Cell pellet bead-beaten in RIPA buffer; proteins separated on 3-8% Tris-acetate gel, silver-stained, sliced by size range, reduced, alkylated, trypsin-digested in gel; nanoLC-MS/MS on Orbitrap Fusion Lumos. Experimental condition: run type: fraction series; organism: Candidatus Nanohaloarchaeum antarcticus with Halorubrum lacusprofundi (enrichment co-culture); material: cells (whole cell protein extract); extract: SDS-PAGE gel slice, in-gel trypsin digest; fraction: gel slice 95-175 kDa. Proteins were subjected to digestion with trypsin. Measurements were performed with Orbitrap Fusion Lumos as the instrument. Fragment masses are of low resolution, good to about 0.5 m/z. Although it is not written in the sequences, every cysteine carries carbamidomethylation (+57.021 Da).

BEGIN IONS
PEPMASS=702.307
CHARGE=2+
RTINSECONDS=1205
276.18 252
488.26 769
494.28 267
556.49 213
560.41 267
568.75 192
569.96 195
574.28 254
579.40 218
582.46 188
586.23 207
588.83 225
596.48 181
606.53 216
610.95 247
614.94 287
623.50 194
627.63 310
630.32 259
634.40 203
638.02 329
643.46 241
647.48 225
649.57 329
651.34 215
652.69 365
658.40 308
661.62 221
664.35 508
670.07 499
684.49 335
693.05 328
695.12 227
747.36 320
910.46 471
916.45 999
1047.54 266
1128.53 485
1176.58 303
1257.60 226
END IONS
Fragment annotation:
b8 916.45
y4 488.26
b10 1128.53
y8 910.46
y11(2+) 652.69
precursor-H2O(2+) 693.05
y7 747.36
y10 1176.58
b4 494.28
y9 1047.54
y2 276.18
b11 1257.60
y10(2+) 588.83
y5-NH3 586.23
Peptide: VQEHYGSDPDEK
Assignment confidence: very high
Molecular formula: C59H86N16O24 | Calculated monoisotopic mass: 1402.6001 Da | Intensity explained: 44% | Bond coverage: 8 of 11 | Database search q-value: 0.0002